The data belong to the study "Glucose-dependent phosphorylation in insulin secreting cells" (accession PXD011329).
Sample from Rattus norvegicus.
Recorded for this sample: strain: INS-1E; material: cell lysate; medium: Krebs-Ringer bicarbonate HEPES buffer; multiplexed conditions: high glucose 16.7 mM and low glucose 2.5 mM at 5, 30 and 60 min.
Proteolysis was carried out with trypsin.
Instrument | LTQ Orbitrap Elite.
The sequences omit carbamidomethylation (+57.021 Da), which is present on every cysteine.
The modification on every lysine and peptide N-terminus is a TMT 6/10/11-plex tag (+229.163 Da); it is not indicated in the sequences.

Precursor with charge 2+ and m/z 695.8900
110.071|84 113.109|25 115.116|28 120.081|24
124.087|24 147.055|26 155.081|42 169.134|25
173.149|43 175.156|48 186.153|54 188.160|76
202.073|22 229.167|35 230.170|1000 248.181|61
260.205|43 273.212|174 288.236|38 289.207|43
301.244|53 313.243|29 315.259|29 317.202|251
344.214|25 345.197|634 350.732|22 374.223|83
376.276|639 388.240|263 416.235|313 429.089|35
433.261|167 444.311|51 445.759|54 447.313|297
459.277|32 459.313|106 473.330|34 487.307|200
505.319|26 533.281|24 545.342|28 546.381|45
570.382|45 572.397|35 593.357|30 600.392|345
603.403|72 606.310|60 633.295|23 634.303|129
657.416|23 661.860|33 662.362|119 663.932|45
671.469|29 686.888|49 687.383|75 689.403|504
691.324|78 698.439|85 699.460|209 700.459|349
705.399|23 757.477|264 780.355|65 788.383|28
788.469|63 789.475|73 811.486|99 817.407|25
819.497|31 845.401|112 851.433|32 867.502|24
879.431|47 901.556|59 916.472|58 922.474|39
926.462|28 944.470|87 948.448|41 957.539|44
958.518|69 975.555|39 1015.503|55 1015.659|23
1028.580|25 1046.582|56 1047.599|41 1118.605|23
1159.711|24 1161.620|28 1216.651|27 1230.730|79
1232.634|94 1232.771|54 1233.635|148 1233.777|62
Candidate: DAW[+31.9898]GPGVAK
Match confidence: very likely
PTMs: dioxidation on W3 | Molecular formula: C57[13C]8H101N13[15N]2O18 | Theoretical neutral mass: 1389.7658 Da | Precursor error: -0.3 ppm | Share of listed intensity explained: 53% | Bond coverage: 8 of 8 | Protein: Transferrin receptor protein 1 (Tfrc, Q99376)
Fragment assignments:
ion	m/z
y1	376.276
y2	447.313
y3	546.381
y4	603.403
y5	700.459
y5²⁺	350.732
y6	757.477
y7	975.555
y8	1046.582
b1	345.197
b2	416.235
b3	634.303
b4	691.324
b5	788.383
b6	845.401
b7	944.470
b8	1015.503
y7-NH3	958.518
b7-H2O	926.462
a1	317.202
a2	388.240
a3	606.310
a6	817.407
a7	916.472
p-H2O²⁺	686.888
p-NH3²⁺	687.383
int(GP)	155.081
intact tag	230.170